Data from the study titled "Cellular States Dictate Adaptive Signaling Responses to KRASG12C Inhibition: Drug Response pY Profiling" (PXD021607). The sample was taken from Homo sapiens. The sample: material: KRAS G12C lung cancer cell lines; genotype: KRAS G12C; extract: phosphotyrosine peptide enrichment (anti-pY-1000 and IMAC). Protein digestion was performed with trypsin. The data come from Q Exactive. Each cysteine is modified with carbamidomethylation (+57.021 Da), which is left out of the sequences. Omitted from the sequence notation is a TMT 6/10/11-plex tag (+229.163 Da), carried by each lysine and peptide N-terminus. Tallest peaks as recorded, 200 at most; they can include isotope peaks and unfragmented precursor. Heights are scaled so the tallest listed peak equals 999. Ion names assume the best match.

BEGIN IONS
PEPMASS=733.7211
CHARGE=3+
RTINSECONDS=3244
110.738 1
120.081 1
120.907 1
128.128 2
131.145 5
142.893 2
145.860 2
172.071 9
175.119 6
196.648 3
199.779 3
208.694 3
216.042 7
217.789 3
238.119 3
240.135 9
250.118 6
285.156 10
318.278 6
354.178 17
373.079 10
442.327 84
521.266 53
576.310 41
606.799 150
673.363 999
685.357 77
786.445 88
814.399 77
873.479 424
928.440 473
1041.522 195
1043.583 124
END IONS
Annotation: nothing assigned
Assignment: no peptide assigned